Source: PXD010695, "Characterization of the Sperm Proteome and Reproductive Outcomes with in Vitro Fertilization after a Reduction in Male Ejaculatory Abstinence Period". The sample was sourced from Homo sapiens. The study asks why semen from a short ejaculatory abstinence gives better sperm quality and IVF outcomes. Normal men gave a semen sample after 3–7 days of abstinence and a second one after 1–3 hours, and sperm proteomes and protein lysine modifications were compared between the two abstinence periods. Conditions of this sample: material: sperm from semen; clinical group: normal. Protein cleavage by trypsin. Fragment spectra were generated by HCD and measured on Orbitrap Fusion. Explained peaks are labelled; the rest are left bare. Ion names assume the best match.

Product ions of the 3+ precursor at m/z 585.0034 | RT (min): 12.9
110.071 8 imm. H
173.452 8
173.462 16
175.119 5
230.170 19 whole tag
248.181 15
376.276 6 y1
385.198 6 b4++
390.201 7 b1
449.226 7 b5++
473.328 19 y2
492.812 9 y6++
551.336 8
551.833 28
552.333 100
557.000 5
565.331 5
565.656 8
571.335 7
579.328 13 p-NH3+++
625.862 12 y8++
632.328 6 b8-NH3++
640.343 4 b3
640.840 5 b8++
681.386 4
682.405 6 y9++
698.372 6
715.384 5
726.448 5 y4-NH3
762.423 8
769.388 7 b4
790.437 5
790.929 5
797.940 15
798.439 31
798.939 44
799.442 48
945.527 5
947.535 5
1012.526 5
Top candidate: (tmt)-C(cam)IHEQLNRPK(tmt)
Estimated confidence: very strong
Modifications: a TMT 6/10/11-plex tag on the N-terminus, carbamidomethylation on C1 and a TMT 6/10/11-plex tag on K10
Theoretical neutral mass: 1751.9871 Da
Precursor error: +0.8 ppm
Share of listed intensity explained: 26%
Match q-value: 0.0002
Neutral mass: 1751.988 Da
Residues the ladder does not order: L6-R8